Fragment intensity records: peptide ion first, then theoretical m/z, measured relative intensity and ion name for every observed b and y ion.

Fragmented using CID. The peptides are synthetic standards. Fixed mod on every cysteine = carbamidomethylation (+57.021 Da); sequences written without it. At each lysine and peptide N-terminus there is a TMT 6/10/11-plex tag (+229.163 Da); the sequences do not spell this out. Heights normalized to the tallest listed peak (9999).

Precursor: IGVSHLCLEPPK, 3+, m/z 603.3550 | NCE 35
237.168 [100] = y2^2
285.694 [1100] = y3^2
362.221 [1100] = b5^2
376.276 [1500] = y1
418.763 [1000] = b6^2
473.328 [1000] = y2
499.344 [4299] = b3
543.315 [100] = y7^2
555.321 [2700] = b8^2
570.381 [7797] = y3
586.376 [500] = b4
619.842 [9999] = b9^2
668.368 [800] = b10^2
699.424 [900] = y4
723.435 [1000] = b5
812.508 [500] = y5
836.519 [1000] = b6
972.539 [400] = y6
1238.677 [500] = b9

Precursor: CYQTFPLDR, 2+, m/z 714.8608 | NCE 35
290.146 [300] = y2
374.703 [100] = y6^2
390.201 [2900] = b1
403.230 [200] = y3
500.283 [4099] = y4
520.264 [300] = y8^2
553.264 [1800] = b2
647.351 [2500] = y5
681.323 [4299] = b3
748.399 [2500] = y6
782.370 [5898] = b4
876.457 [1899] = y7
929.439 [9999] = b5
1026.492 [400] = b6
1039.521 [4299] = y8
1139.576 [1100] = b7
1254.603 [9301] = b8

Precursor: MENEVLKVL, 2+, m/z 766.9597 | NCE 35
361.211 [900] = b1
490.253 [1600] = b2
588.428 [1899] = y3
604.296 [800] = b3
651.878 [9999] = b7^2
701.512 [9901] = y4
733.339 [2500] = b4
800.581 [1500] = y5
832.407 [1999] = b5
929.623 [600] = y6
945.491 [1899] = b6
1043.666 [1899] = y7
1172.709 [1400] = y8

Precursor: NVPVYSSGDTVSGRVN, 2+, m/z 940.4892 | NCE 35
344.213 [3022] = b1
388.230 [465] = y3
424.217 [116] = y8^2
443.282 [4069] = b2
445.252 [465] = y4
452.728 [116] = y9^2
496.244 [1163] = y10^2
532.284 [581] = y5
540.334 [465] = b3
621.291 [930] = y12^2
631.352 [465] = y6
639.403 [1511] = b4
670.826 [465] = y13^2
719.352 [814] = y14^2
732.400 [5346] = y7
768.886 [1163] = y15^2
802.466 [2093] = b5
824.928 [4187] = b14^2
847.427 [7206] = y8
874.462 [9999] = b15^2
889.498 [1047] = b6
904.448 [3022] = y9
976.530 [465] = b7
991.480 [698] = y10
1033.552 [349] = b8
1078.512 [1279] = y11
1148.578 [4650] = b9
1241.576 [1163] = y12
1249.626 [698] = b10
1348.695 [698] = b11
1435.727 [349] = b12
1437.697 [6279] = y14
1536.765 [930] = y15